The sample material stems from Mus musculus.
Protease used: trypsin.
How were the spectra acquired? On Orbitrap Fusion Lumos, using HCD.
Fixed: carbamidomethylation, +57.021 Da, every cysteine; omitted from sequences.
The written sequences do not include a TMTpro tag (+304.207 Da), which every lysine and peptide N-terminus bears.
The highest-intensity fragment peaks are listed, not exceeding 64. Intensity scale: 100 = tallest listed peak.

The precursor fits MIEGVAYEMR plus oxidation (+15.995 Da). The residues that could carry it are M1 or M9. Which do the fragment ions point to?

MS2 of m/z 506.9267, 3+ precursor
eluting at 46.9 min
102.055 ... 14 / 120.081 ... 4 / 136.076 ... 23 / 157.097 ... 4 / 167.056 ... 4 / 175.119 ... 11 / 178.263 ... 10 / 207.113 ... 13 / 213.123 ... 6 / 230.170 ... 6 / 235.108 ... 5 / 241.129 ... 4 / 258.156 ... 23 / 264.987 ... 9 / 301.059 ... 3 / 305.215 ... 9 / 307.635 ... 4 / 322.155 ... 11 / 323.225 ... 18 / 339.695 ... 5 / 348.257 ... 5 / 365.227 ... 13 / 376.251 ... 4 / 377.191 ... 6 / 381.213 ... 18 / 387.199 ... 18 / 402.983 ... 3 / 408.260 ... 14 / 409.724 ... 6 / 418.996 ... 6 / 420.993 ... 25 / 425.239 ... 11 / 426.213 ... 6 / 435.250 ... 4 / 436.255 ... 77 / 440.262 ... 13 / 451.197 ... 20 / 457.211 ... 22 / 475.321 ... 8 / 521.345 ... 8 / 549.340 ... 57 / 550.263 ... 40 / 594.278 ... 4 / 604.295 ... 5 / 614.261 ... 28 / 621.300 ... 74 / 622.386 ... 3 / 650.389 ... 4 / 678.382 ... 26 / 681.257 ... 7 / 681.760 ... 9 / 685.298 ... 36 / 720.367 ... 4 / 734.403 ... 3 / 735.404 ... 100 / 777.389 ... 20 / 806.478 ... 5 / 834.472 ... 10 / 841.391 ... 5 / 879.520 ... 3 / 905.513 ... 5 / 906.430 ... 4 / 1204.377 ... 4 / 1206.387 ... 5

The modified site is M9, giving MIEGVAYEM(ox)R. ion(s): b1 at 436.255, b2 at 549.340 and b4 at 735.404 | fits: M9 | does not fit: M1.

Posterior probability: 0.99
Interpreted peaks: 102.055 -> immonium E, 136.076 -> immonium Y, 157.097 -> int GV, 175.119 -> y1, 207.113 -> int AY-CO, 235.108 -> int AY, 258.156 -> y2-CH4SO, 305.215 -> intact tag, 307.635 -> y4++, 322.155 -> y2, 387.199 -> y3-CH4SO, 408.260 -> a1, 436.255 -> b1, 451.197 -> y3, 521.345 -> a2, 549.340 -> b2, 550.263 -> y4-CH4SO, 614.261 -> y4, 621.300 -> y5-CH4SO, 650.389 -> a3, 678.382 -> b3, 685.298 -> y5, 720.367 -> y6-CH4SO, 735.404 -> b4, 777.389 -> y7-CH4SO, 806.478 -> a5, 834.472 -> b5, 841.391 -> y7, 905.513 -> b6, 906.430 -> y8-CH4SO